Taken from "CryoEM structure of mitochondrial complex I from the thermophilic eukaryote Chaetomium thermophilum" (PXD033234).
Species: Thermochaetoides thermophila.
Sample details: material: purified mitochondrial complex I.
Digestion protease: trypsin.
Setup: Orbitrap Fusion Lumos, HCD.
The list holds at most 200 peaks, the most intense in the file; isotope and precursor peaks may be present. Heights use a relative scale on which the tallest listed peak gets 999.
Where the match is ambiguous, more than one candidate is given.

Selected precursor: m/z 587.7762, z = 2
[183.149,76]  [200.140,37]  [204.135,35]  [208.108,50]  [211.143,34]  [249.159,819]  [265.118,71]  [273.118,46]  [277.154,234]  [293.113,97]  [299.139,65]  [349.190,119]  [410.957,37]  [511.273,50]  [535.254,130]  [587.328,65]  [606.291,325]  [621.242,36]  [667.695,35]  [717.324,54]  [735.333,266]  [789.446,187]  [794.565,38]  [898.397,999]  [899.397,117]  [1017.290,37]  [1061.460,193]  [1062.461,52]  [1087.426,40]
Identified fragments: 200.140 -> y2-H2O | 249.159 -> a2 | 265.118 -> internal YE-CO | 277.154 -> b2 | 293.113 -> internal YE | 349.190 -> y3 | 535.254 -> y5 | 606.291 -> y6 | 717.324 -> y7-H2O | 735.333 -> y7 | 898.397 -> y8 | 899.397 -> y8 iso1 | 1061.460 -> y9 | 1062.461 -> y9 iso1
Best match: LYYEAGEMAK, 0.99
Mods: none
Molecular formula: C53H79N11O17S
Calculated mass: 1173.5376 Da
Precursor error: +0.2 ppm
Bond coverage: 6 of 9
Neutral mass: 1173.538 Da
Residues the ladder does not order: G6-E7, M8-K10